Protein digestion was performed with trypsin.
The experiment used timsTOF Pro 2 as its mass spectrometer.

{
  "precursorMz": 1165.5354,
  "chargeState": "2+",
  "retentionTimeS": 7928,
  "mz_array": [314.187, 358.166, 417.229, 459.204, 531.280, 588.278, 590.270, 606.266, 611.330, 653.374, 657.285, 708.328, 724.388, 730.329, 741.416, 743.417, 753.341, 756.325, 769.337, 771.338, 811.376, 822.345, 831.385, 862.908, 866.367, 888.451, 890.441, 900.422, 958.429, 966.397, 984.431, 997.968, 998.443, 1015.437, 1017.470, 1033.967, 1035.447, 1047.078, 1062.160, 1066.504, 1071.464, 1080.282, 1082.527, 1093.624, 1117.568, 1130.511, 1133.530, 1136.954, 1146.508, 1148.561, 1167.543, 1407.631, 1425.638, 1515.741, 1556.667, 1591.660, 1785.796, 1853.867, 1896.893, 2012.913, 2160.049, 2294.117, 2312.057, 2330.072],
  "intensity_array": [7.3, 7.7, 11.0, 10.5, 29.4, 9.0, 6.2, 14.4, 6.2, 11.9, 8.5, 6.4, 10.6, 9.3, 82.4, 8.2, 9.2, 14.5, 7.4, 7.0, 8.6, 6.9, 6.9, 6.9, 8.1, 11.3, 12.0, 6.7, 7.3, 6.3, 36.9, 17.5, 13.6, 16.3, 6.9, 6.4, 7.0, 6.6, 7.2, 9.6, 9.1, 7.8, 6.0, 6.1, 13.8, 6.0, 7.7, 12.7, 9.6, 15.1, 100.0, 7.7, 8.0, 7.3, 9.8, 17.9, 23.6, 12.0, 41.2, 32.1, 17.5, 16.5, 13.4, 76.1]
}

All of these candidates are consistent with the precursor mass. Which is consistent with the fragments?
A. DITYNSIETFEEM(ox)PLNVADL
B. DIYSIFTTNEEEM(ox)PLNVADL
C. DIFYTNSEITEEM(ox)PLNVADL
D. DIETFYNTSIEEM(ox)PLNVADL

Best fit: D

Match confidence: 99%
Fragment assignments:
m/z 1167.54: b(10)-NH3
m/z 741.42: y(7)
m/z 2330.07: prec
m/z 984.43: b(8)
m/z 2012.91: b(17)
m/z 531.28: y(5)
m/z 606.27: b(5)
m/z 1853.87: y(16)-H2O
m/z 888.45: y(8)
m/z 417.23: y(4)
m/z 724.39: y(7)-NH3
m/z 459.20: b(4)
m/z 1071.46: b(9)
m/z 588.28: b(5)-H2O
m/z 866.37: b(7)-NH3
m/z 358.17: b(3)
m/z 769.34: b(6)